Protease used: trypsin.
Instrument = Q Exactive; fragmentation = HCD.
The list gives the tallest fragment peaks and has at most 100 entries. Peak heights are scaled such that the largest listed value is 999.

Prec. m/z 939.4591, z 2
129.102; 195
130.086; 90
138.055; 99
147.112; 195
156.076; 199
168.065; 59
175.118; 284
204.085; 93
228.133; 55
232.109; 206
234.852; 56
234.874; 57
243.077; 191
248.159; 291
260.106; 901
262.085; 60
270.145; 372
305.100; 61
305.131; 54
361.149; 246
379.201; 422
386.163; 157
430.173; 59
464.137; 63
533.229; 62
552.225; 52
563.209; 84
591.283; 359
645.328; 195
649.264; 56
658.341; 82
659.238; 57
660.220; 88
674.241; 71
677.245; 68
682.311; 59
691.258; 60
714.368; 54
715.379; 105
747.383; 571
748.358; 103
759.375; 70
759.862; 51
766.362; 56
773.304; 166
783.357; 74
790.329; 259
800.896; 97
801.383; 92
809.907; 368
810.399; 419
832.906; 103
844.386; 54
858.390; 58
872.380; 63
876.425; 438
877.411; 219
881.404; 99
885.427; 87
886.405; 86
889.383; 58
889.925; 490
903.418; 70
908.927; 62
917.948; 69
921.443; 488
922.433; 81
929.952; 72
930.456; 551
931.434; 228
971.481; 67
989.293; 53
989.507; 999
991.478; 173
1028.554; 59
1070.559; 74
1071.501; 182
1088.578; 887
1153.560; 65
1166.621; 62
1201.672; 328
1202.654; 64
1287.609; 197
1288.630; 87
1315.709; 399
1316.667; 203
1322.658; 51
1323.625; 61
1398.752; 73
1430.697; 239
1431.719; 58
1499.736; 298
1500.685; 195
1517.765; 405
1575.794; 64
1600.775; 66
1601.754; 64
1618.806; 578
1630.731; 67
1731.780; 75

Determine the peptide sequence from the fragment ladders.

Precursor m/z 939.4591, charge 2+, neutral mass 1876.904 Da.

y fragments, read from the C-terminus, starting with one water and one proton (19.018):
y1 147.112: +128.094 = K
y2 248.159: +101.047 = T
y3 379.201: +131.042 = M
y5 591.283: +212.082 = a gap that fits D + P (order open)
y6 747.383: +156.100 = R
y7 876.425: +129.042 = E
y8 989.507: +113.082 = L/I
y9 1088.578: +99.071 = V
y10 1201.672: +113.094 = L/I
y11 1315.709: +114.037 = N
y13 1517.765: +202.056 = a gap that fits D + S (order open)
y14 1618.806: +101.041 = T
Last y -> MH+ (whole peptide): 259.10 = a gap that fits C(+57.02) + V, or M + Q (order open)

b series | from N-terminus | start H+ (1.007):
b2 260.106: +259.099 = a gap that fits C(+57.02) + V, or M + Q (order open)
b3 361.149: +101.043 = T
b5 563.209: +202.060 = a gap that fits A + M, or D + S (order open)
b6 677.245: +114.036 = N
b7 790.329: +113.084 = L/I
b ion 1630.731: +840.402 = a gap, left open
b ion 1731.780: +101.049 = T
Last b ion to whole peptide (MH+, less water): 128.12 = K

Reading, N- to C-terminus: [259.099]T[202.060]NLVLER[212.082]MTK (unresolved stretches are given as masses). Read L as L or I.

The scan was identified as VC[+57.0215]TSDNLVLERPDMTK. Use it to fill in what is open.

VC[+57.0215] accounts for the 259.099 gap (calc. 259.099).
SD accounts for the 202.060 gap (calc. 202.059).
PD accounts for the 212.082 gap (calc. 212.080).
Whole peptide: calculated 1876.902 Da, measured 1876.904.

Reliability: 99%
Peak assignments:
147.112 → y1
248.159 → y2
379.201 → y3
591.283 → y5
747.383 → y6
876.425 → y7
989.507 → y8
1088.578 → y9
1201.672 → y10
1315.709 → y11
1517.765 → y13
759.375 → y13²⁺
1618.806 → y14
809.907 → y14²⁺
889.925 → y15²⁺
260.106 → b2
361.149 → b3
563.209 → b5
677.245 → b6
790.329 → b7
1499.736 → b13
1630.731 → b14
1731.780 → b15
129.102 → y1-H2O
130.086 → y1-NH3
971.481 → y8-H2O
1070.559 → y9-H2O
1600.775 → y14-H2O
1601.754 → y14-NH3
800.896 → y14-H2O²⁺
801.383 → y14-NH3²⁺
881.404 → y15-NH3²⁺
430.173 → b4-H2O
659.238 → b6-H2O
660.220 → b6-NH3
773.304 → b7-NH3
872.380 → b8-NH3
232.109 → a2
649.264 → a6
930.456 → precursor-H2O²⁺
228.133 → int. NL
262.085 → int. C[+57.0215]T